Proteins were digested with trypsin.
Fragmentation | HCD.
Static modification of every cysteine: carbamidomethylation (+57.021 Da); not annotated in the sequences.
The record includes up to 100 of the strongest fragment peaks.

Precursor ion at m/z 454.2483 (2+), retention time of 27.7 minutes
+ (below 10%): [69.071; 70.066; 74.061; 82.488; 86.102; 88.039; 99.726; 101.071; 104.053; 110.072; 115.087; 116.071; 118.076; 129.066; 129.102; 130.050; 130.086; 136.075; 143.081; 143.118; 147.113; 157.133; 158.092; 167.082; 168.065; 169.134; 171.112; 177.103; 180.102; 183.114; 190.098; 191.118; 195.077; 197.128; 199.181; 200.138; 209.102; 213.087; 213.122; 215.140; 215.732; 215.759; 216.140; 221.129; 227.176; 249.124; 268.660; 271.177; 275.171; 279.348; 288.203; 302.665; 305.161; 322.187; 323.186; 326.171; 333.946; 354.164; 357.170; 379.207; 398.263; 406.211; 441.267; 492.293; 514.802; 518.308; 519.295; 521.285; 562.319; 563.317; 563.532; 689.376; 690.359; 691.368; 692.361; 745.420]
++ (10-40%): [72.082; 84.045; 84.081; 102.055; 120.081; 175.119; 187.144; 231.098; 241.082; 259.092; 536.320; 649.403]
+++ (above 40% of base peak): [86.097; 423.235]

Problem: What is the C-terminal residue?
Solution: Arginine, symbol R.

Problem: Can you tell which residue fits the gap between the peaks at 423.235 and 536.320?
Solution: A residue mass of 113.084, that of leucine or isoleucine (L/I), matches the observed gap of 113.085.

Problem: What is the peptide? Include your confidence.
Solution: {"EEIITFR": "99%"}

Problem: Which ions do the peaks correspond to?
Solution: 74.061 imm T, 84.045 imm E-H2O, 86.097 imm L/I, 102.055 a(1), 120.081 imm F, 158.092 y(1)-NH3, 175.119 y(1), 187.144 internal IT-CO, 197.128 internal IT-H2O, 199.181 internal II-CO, 215.140 internal IT, 216.140 internal IT M+1, 221.129 internal TF-CO, 227.176 internal II, 231.098 a(2), 241.082 b(2)-H2O, 249.124 internal TF, 259.092 b(2), 268.660 y(4) 2+, 305.161 y(2)-NH3, 322.187 y(2), 354.164 b(3)-H2O, 406.211 y(3)-NH3, 423.235 y(3), 518.308 y(4)-H2O, 519.295 y(4)-NH3, 536.320 y(4), 649.403 y(5)

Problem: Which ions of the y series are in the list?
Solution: y1, y2, y3, y4 and y5.

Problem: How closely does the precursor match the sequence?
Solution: Theoretical m/z 454.2478; mass error +1.1 ppm.

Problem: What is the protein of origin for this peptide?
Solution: Glutathione S transferase (EmuJ_000685900, A0A068Y7Y4), residues 36 to 42.